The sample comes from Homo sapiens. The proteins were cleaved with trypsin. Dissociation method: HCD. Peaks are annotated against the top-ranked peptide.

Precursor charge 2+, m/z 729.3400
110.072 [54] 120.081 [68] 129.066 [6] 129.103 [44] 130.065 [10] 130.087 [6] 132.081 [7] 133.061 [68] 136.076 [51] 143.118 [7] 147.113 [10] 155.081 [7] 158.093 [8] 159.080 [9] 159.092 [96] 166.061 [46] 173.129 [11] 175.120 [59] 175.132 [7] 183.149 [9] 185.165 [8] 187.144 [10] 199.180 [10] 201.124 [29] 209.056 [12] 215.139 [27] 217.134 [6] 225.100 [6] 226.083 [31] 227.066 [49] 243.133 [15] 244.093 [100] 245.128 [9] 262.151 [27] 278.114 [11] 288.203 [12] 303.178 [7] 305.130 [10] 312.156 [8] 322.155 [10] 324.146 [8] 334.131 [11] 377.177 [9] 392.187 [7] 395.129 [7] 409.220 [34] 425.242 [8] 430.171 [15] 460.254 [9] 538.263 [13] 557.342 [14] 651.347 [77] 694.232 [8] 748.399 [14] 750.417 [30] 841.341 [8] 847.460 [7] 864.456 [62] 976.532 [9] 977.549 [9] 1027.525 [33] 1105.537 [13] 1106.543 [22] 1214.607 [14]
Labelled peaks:
* 175.120 = y1 +R
* 262.151 = y2 +S
* 409.220 = y3 +F
* 538.263 = y4 +E
* 651.347 = y5 +L
* 750.417 = y6 +V
* 864.456 = y7 +N
* 1027.525 = y8 +Y
* 244.093 = b2 +DQ
* 430.171 = b3 +W
* 158.093 = y1-NH3
* 245.128 = y2-NH3
* 226.083 = b2-H2O
* 227.066 = b2-NH3
* 215.139 = internal-LE-CO
* 243.133 = internal-LE
* 278.114 = internal-YN
* 120.081 = Imm-F
* 136.076 = Imm-Y
* 159.092 = Imm-W
Match: DQWYNVLEFSR as its M+1 isotope - 0.80; DQWYN(+0.98)VLEFSR - 0.10
Taxon: Homo sapiens
Neutral mass: 1456.665 Da (M+1 peak)